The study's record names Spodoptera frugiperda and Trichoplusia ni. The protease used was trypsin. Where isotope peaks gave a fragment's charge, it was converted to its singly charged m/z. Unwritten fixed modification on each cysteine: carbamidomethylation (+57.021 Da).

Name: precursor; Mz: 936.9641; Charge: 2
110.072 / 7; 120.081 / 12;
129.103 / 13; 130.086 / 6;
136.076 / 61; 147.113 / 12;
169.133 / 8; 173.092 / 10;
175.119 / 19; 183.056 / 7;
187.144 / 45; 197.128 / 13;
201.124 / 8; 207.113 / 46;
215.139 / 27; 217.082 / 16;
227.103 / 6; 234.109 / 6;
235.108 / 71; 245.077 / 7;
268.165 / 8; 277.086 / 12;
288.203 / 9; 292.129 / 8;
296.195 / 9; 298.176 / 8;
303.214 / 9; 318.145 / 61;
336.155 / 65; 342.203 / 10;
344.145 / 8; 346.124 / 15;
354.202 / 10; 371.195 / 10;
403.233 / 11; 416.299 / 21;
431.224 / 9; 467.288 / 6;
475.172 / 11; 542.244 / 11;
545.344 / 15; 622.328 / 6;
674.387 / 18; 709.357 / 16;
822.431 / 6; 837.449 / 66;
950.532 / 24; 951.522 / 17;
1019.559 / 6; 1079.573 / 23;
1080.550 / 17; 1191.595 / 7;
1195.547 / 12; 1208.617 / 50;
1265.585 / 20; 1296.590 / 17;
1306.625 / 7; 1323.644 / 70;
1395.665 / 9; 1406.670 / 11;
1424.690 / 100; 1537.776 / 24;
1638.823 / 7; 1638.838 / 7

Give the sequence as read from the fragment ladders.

The neutral mass is 1871.914 Da for the 2+ precursor at m/z 936.9641.

y ladder, starting at 19.018 for water plus a proton, read from the C-terminus:
y1 147.113: +128.095 = K
y2 303.214: +156.101 = R
y3 416.299: +113.085 = L/I
y4 545.344: +129.045 = E
y5 674.387: +129.043 = E
y6 837.449: +163.062 = Y
y7 950.532: +113.083 = L/I
y8 1079.573: +129.041 = E
y9 1208.617: +129.044 = E
y10 1323.644: +115.027 = D
y11 1424.690: +101.046 = T
y12 1537.776: +113.086 = L/I
y13 1638.823: +101.047 = T
From the last y ion to the intact peptide (MH+): 234.10 = perhaps A + Y, or F + S, or H + P (order unknown)

b series, read from the N-terminus, starting from a proton (1.007):
b2 235.108: +234.101 = perhaps A + Y, or F + S, or H + P (order unknown)
b3 336.155: +101.047 = T

Putting the steps together: <gap 234.101>TLTDEELYEELRK. This is not a full sequence. Read L as L or I.

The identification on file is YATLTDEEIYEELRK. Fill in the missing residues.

- YA: calculated 234.100, observed 234.101
Its calculated mass is 1871.915 Da, and the precursor gives 1871.914.

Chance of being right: 0.99
Peaks accounted for: 1424.690: y11, 235.108: b2, 1323.644: y10, 837.449: y6, 336.155: b3, 136.076: Imm-Y, 318.145: b3-H2O, 1208.617: y9, 207.113: a2, 187.144: TL-CO internal, 215.139: TL internal, 1537.776: y12, 950.532: y7, 1079.573: y8, 416.299: y3, 674.387: y5, 217.082: TD internal, 545.344: y4, 346.124: TDE internal, 129.103: y1-H2O, 197.128: TL-H2O internal, 147.113: y1, 1406.670: y11-H2O, 173.092: AT internal, 431.224: b4-H2O, 303.214: y2, 1191.595: y9-NH3, 245.077: DE internal, 1638.823: y13, 1306.625: y10-NH3, 130.086: y1-NH3